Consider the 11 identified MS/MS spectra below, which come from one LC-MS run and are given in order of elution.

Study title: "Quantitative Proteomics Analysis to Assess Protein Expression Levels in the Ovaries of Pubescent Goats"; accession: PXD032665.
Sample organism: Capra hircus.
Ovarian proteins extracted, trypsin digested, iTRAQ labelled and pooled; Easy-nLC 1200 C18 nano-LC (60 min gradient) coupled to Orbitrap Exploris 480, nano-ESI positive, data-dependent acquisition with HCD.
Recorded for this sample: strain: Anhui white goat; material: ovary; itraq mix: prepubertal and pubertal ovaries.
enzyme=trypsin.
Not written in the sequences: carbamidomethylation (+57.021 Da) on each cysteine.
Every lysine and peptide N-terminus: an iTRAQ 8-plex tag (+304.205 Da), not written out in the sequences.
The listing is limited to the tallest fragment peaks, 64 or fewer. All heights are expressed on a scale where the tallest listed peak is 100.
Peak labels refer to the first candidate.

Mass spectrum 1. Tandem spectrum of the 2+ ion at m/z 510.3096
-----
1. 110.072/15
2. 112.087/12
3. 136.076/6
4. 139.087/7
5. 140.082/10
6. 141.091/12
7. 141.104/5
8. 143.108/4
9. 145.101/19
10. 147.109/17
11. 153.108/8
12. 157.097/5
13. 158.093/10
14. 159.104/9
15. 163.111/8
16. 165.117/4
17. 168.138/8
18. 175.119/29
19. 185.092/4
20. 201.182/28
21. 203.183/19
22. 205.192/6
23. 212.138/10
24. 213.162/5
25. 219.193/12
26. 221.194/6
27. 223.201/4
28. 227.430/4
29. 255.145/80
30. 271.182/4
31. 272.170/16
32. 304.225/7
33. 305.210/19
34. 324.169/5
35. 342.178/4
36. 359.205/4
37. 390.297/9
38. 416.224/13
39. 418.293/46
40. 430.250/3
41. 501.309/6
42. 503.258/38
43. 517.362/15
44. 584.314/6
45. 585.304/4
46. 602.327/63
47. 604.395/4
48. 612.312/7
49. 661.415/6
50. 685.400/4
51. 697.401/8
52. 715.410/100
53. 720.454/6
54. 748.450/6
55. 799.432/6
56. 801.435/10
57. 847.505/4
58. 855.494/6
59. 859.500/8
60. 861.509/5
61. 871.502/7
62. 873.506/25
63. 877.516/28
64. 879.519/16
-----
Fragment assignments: 175.119 [y1 +R] | 272.170 [y2 +P] | 359.205 [y3 +S] | 416.224 [y4 +G] | 503.258 [y5 +S] | 602.327 [y6 +V] | 418.293 [b1 +I] | 517.362 [b2 +V] | 604.395 [b3 +S] | 661.415 [b4 +G] | 748.450 [b5 +S] | 158.093 [y1-NH3] | 255.145 [y2-NH3] | 342.178 [y3-NH3] | 584.314 [y6-H2O] | 585.304 [y6-NH3] | 390.297 [a1] | 720.454 [a5] | 501.309 [precursor-H2O++] | 157.097 [int SP-CO] | 185.092 [int SP] | 112.087 [imm R-NH3] | 305.210 [cleaved tag]
Best match: IVSGSPR 99%
Precursor mass error: -3.1 ppm

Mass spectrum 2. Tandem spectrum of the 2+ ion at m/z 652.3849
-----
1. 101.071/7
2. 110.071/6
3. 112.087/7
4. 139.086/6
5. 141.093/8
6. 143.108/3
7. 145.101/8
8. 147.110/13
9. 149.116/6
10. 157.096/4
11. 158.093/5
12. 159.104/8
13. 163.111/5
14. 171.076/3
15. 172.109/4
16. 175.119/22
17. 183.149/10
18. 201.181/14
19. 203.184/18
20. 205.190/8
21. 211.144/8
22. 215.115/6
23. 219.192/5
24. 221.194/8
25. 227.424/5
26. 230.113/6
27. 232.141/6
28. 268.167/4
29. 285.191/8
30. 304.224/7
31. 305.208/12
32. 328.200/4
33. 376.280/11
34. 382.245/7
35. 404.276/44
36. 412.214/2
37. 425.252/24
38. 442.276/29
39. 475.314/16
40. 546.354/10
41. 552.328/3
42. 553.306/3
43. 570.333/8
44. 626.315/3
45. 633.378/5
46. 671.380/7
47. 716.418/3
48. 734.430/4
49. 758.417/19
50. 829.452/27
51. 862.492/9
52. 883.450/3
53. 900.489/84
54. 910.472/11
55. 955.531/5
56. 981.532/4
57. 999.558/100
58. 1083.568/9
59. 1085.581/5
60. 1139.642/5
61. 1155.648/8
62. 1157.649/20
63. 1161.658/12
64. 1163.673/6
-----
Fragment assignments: 175.119 [y1 +R] | 232.141 [y2 +G] | 442.276 [y4 +PL] | 570.333 [y5 +Q] | 671.380 [y6 +T] | 758.417 [y7 +S] | 829.452 [y8 +A] | 900.489 [y9 +A] | 404.276 [b1 +V] | 475.314 [b2 +A] | 546.354 [b3 +A] | 633.378 [b4 +S] | 734.430 [b5 +T] | 862.492 [b6 +Q] | 158.093 [y1-NH3] | 215.115 [y2-NH3] | 328.200 [y3-NH3] | 425.252 [y4-NH3] | 553.306 [y5-NH3] | 883.450 [y9-NH3] | 716.418 [b5-H2O] | 376.280 [a1] | 183.149 [int PL-CO] | 211.144 [int PL] | 230.113 [int TQ] | 268.167 [int PLG] | 101.071 [imm Q] | 112.087 [imm R-NH3]
Best match: VAASTQPLGR 99%
Precursor mass error: -0.8 ppm

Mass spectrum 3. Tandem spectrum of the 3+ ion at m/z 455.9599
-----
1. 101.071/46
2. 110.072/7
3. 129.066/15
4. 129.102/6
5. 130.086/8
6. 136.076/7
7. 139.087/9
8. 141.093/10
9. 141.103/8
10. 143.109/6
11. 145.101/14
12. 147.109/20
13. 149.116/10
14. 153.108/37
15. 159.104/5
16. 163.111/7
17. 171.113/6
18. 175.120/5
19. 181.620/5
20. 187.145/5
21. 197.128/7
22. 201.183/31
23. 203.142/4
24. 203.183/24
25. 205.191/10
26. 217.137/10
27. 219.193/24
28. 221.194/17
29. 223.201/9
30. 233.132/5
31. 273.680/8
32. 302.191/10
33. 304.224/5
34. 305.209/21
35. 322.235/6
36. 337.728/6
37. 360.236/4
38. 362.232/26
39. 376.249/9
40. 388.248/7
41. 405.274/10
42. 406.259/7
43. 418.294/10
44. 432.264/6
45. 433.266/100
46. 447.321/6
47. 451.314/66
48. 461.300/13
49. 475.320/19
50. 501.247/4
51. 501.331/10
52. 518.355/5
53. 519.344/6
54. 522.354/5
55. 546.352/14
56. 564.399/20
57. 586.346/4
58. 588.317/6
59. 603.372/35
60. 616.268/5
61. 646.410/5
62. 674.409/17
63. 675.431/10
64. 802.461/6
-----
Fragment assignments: 451.314 [y1 +K] | 564.399 [y2 +L] | 433.266 [b1 +Q] | 546.352 [b2 +I] | 603.372 [b3 +G] | 674.409 [b4 +A] | 802.461 [b5 +Q] | 675.431 [y3-NH3] | 586.346 [b3-NH3] | 405.274 [a1] | 518.355 [a2] | 646.410 [a4] | 101.071 [imm Q] | 305.209 [cleaved tag]
Best match: QIGAQLK 99%
Precursor mass error: -1.6 ppm

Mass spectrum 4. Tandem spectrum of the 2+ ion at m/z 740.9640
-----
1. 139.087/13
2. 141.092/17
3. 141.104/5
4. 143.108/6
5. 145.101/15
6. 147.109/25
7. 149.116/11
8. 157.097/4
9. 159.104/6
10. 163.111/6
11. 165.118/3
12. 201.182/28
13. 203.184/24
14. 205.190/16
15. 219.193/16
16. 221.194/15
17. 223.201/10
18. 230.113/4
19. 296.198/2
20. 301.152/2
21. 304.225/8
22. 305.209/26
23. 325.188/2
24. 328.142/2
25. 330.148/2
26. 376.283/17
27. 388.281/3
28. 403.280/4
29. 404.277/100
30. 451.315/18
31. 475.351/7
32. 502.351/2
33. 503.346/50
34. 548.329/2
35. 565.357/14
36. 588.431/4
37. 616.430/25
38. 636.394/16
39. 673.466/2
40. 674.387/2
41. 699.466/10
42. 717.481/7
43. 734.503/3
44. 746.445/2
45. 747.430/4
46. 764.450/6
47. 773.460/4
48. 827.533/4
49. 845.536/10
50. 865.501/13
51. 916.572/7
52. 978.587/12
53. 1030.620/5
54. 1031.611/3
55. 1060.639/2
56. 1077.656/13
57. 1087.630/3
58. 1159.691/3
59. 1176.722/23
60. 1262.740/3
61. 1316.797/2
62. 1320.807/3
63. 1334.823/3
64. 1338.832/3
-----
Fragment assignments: 451.315 [y1 +K] | 565.357 [y2 +N] | 636.394 [y3 +A] | 764.450 [y4 +Q] | 865.501 [y5 +T] | 978.587 [y6 +L] | 1077.656 [y7 +V] | 404.277 [b1 +V] | 503.346 [b2 +V] | 616.430 [b3 +L] | 717.481 [b4 +T] | 845.536 [b5 +Q] | 916.572 [b6 +A] | 1030.620 [b7 +N] | 548.329 [y2-NH3] | 746.445 [y4-H2O] | 747.430 [y4-NH3] | 1060.639 [y7-NH3] | 699.466 [b4-H2O] | 827.533 [b5-H2O] | 376.283 [a1] | 475.351 [a2] | 588.431 [a3] | 230.113 [int TQ] | 305.209 [cleaved tag]
Best match: VVLTQANK 99%
Precursor mass error: -6.7 ppm

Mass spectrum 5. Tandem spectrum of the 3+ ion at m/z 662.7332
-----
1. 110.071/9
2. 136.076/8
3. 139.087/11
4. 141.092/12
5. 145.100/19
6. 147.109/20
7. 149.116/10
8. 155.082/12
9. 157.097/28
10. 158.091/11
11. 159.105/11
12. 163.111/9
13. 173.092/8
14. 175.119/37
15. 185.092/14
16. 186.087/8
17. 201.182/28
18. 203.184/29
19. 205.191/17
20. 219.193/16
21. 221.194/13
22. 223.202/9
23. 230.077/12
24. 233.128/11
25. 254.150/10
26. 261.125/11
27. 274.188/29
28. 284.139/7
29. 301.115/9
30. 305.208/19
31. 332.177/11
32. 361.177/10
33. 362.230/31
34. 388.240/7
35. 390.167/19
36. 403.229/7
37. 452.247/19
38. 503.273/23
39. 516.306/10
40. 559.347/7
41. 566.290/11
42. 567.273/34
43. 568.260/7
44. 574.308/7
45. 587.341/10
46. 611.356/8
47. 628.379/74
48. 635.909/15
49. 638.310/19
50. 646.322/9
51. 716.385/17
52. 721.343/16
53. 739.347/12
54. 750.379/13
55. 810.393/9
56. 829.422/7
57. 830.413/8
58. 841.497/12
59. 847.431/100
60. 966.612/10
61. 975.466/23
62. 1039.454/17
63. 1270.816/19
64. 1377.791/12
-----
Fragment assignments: 175.119 [y1 +R] | 628.379 [y6] | 1270.816 [y9 +PLK] | 635.909 [y9++] | 362.230 [b1 +G] | 516.306 [b3 +PG] | 587.341 [b4 +A] | 716.385 [b5 +E] | 158.091 [y1-NH3] | 611.356 [y6-NH3] | 559.347 [a4] | 254.150 [int PGV]
Best match: GPGAEPLKPGVLSR 90%
Precursor mass error: -5.3 ppm

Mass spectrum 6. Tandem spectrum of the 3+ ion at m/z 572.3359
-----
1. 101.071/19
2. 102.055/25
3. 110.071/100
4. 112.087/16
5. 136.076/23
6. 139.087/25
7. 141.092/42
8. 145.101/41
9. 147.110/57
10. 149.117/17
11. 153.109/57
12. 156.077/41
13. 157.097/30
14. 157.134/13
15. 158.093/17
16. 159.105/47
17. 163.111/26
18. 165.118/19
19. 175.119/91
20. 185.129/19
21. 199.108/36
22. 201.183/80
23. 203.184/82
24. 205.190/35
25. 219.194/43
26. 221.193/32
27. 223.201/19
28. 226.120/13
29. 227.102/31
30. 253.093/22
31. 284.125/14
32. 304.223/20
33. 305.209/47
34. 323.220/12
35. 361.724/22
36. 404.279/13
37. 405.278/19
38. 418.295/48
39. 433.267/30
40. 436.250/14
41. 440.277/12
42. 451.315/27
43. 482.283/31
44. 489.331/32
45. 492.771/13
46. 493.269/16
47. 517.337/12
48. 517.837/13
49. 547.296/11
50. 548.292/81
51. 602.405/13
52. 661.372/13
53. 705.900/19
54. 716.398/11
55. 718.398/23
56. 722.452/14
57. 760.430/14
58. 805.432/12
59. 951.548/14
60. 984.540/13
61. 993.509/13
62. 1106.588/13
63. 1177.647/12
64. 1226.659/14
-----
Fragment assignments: 175.119 [y1 +R] | 722.452 [y3 +KD] | 361.724 [y3++] | 984.540 [y5 +FD] | 492.771 [y5++] | 1226.659 [y7 +LE] | 418.295 [b1 +I] | 489.331 [b2 +A] | 158.093 [y1-NH3] | 548.292 [y6-H2O++] | 102.055 [imm E] | 112.087 [imm R-NH3] | 305.209 [cleaved tag] | 493.269 [y5++ 13C]
Best match: IALEFDKDR 99%
Precursor mass error: -0.9 ppm

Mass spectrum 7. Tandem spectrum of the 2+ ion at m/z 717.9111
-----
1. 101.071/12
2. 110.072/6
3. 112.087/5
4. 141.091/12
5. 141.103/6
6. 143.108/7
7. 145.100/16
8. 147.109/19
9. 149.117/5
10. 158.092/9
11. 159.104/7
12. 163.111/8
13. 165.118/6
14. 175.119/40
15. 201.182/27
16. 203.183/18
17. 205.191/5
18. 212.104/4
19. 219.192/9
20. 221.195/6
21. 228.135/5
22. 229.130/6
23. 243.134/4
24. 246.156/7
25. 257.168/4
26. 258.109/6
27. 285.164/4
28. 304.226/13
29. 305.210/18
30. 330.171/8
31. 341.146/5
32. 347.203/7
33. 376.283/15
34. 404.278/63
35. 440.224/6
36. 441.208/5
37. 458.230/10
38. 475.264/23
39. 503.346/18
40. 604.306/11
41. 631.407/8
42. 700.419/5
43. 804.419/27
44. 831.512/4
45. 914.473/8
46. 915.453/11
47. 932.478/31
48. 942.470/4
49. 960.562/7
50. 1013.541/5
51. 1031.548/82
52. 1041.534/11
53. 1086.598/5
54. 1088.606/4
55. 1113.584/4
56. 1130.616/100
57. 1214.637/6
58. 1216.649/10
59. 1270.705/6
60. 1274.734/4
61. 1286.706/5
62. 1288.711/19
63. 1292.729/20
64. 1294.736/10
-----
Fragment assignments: 175.119 [y1 +R] | 246.156 [y2 +A] | 347.203 [y3 +T] | 475.264 [y4 +Q] | 604.306 [y5 +E] | 804.419 [y7 +SL] | 932.478 [y8 +Q] | 1031.548 [y9 +V] | 404.278 [b1 +V] | 503.346 [b2 +V] | 631.407 [b3 +Q] | 831.512 [b5 +SL] | 960.562 [b6 +E] | 1088.606 [b7 +Q] | 158.092 [y1-NH3] | 229.130 [y2-NH3] | 330.171 [y3-NH3] | 458.230 [y4-NH3] | 914.473 [y8-H2O] | 915.453 [y8-NH3] | 1013.541 [y9-H2O] | 700.419 [b4-H2O] | 376.283 [a1] | 228.135 [int VQ] | 243.134 [int LE] | 258.109 [int EQ] | 101.071 [imm Q] | 112.087 [imm R-NH3] | 305.210 [cleaved tag]
Best match: VVQSLEQTAR 99%
Precursor mass error: -4.8 ppm

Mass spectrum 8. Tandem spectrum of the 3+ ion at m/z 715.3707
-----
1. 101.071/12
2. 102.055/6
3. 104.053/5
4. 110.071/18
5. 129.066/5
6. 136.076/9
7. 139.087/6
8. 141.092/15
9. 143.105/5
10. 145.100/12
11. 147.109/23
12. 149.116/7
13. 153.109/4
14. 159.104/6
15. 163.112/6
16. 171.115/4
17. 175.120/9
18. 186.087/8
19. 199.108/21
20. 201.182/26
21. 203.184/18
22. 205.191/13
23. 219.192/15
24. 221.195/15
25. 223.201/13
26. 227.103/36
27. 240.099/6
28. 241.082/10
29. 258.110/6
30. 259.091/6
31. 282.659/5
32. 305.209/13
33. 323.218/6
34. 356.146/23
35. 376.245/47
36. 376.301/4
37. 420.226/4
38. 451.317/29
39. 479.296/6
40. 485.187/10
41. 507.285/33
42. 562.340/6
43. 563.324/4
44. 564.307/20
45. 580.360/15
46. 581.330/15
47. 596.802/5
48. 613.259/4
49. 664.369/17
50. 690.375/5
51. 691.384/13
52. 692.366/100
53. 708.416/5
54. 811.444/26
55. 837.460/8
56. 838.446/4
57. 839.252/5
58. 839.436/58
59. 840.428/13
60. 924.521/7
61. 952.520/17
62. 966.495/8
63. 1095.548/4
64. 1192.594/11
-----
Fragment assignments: 451.317 [y1 +K] | 580.360 [y2 +E] | 708.416 [y3 +Q] | 837.460 [y4 +E] | 966.495 [y5 +E] | 1095.548 [y6 +E] | 1192.594 [y7 +P] | 596.802 [y7++] | 376.245 [b1 +A] | 507.285 [b2 +M] | 564.307 [b3 +G] | 692.366 [b4 +Q] | 839.436 [b5 +F] | 952.520 [b6 +L] | 562.340 [y2-H2O] | 563.324 [y2-NH3] | 691.384 [y3-NH3] | 479.296 [a2] | 664.369 [a4] | 811.444 [a5] | 924.521 [a6] | 186.087 [int GQ] | 199.108 [int PE-CO] | 227.103 [int PE] | 240.099 [int EQ-H2O] | 241.082 [int EE-H2O] | 258.110 [int EQ] | 259.091 [int EE] | 356.146 [int PEE] | 485.187 [int PEEE] | 101.071 [imm Q] | 102.055 [imm E] | 104.053 [imm M] | 305.209 [cleaved tag]
Best match: AMGQFLPEEEQEK 99%
Precursor mass error: -8.3 ppm

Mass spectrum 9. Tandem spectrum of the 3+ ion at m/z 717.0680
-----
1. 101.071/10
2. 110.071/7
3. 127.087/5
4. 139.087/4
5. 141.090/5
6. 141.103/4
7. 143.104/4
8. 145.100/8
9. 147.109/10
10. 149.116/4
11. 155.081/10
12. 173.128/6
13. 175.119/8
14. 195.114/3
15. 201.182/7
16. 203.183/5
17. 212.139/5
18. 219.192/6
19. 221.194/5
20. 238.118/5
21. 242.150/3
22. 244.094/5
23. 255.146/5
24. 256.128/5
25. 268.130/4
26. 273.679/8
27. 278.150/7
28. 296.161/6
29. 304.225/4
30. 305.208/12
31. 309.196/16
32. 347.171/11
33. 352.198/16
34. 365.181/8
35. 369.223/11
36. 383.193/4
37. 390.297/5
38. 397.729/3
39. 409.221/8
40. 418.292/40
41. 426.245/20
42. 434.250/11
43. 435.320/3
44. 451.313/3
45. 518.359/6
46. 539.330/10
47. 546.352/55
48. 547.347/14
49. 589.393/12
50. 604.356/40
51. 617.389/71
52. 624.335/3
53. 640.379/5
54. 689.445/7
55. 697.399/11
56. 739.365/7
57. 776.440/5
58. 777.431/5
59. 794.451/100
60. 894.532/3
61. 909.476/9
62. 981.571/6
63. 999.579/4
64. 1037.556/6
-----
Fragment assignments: 175.119 [y1 +R] | 369.223 [y3 +PP] | 426.245 [y4 +G] | 539.330 [y5 +L] | 640.379 [y6 +T] | 697.399 [y7 +G] | 794.451 [y8 +P] | 397.729 [y8++] | 909.476 [y9 +D] | 418.292 [b1 +L] | 546.352 [b2 +Q] | 617.389 [b3 +A] | 999.579 [b7] | 255.146 [y2-NH3] | 352.198 [y3-NH3] | 409.221 [y4-NH3] | 776.440 [y8-H2O] | 777.431 [y8-NH3] | 894.532 [b6-H2O] | 981.571 [b7-H2O] | 390.297 [a1] | 518.359 [a2] | 589.393 [a3] | 127.087 [int PG-CO] | 155.081 [int PG] | 195.114 [int PP] | 238.118 [int PGT-H2O] | 242.150 [int LQ] | 244.094 [int QD] | 256.128 [int PGT] | 278.150 [int PPT-H2O] | 296.161 [int PPT] | 383.193 [int PPTS] | 624.335 [int PPTSLQ] | 101.071 [imm Q]
Best match: LQAPPTSLQDPGTLGPPR 99%
Precursor mass error: -1.1 ppm

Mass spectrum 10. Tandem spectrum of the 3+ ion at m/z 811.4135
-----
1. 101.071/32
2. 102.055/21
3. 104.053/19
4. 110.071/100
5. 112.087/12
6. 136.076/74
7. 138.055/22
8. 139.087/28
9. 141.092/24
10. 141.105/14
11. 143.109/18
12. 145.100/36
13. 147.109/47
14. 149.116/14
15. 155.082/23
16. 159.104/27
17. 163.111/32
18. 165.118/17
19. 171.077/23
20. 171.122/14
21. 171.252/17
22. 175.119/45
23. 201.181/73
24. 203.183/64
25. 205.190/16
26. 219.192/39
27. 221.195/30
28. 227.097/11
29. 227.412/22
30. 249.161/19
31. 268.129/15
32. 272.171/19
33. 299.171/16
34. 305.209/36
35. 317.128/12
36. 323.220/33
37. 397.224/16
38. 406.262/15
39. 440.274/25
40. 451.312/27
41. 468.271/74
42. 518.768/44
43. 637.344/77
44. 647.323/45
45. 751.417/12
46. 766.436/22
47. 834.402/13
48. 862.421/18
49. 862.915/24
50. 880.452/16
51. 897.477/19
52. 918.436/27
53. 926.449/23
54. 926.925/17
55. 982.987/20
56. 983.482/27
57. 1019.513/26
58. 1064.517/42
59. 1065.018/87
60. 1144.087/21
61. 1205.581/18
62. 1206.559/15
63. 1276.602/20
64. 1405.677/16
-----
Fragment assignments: 175.119 [y1 +R] | 272.171 [y2 +P] | 637.344 [y7] | 397.224 [y8++ +R] | 518.768 [y11++ +GGE] | 647.323 [y14++ +AGE] | 862.421 [y18++] | 926.449 [y19++ +Q] | 982.987 [y20++ +L] | 468.271 [b1 +Y] | 766.436 [b4 +LQG] | 897.477 [b5 +M] | 1019.513 [y11-NH3] | 1205.581 [y13-NH3] | 1276.602 [y14-NH3] | 880.452 [b5-NH3] | 440.274 [a1] | 299.171 [int LQG] | 317.128 [int QGM] | 101.071 [imm Q] | 102.055 [imm E] | 104.053 [imm M] | 112.087 [imm R-NH3] | 136.076 [imm Y] | 862.915 [y18++ 13C] | 983.482 [y20++ 13C]
Best match: YLQGMLEAGEGGERPGPGGPR 99%
Precursor mass error: -1.4 ppm

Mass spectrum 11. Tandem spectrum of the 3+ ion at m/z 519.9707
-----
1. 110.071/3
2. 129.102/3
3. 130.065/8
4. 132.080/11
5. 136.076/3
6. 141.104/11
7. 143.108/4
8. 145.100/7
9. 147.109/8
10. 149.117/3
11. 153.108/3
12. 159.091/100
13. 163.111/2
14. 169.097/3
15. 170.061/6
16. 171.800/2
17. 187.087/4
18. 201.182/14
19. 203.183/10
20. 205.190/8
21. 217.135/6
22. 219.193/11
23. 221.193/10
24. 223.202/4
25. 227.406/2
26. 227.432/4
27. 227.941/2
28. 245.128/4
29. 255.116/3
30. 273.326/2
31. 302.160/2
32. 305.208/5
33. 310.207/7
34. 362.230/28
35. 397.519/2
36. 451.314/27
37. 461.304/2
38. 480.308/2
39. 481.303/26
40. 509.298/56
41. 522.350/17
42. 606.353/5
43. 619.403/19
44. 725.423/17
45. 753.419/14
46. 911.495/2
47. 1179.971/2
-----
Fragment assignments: 451.314 [y1 +K] | 522.350 [y2 +A] | 619.403 [y3 +P] | 310.207 [y3++] | 362.230 [b1 +G] | 509.298 [b2 +F] | 606.353 [b3 +P] | 753.419 [b4 +F] | 481.303 [a2] | 725.423 [a4] | 169.097 [int PA] | 245.128 [int FP] | 159.091 [imm W] | 305.208 [cleaved tag]
Best match: GFPFWPAK 99%
Precursor mass error: -4.0 ppm